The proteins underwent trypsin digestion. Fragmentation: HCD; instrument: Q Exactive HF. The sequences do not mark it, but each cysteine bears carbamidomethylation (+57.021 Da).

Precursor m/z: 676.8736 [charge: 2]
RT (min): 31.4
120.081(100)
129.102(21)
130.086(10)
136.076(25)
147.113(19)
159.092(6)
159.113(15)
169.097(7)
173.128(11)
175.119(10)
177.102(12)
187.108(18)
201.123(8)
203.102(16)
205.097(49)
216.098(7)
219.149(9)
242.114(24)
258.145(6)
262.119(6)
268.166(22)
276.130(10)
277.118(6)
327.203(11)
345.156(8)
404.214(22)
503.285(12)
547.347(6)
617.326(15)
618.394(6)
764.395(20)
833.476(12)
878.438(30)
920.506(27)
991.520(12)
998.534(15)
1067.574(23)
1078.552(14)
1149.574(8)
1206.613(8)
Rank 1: VSVFSSQASSLIK, probability 99%
PTMs: none | Chemical formula: C60H101N15O20 | Monoisotopic mass: 1351.7347 Da | Intensity explained: 46% | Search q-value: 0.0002 | Residues the ladder does not order: V1-S2, S6-A8, S9-I12
Peak identities: 120.08 (immonium F); 129.10 (y1-H2O); 130.09 (y1-NH3); 147.11 (y1); 159.11 (a2); 169.10 (b2-H2O); 173.13 (internal-SL-CO); 187.11 (b2); 201.12 (internal-SL); 216.10 (internal-SQ); 268.17 (b3-H2O); 547.35 (y5); 833.48 (y8); 920.51 (y9); 1067.57 (y10)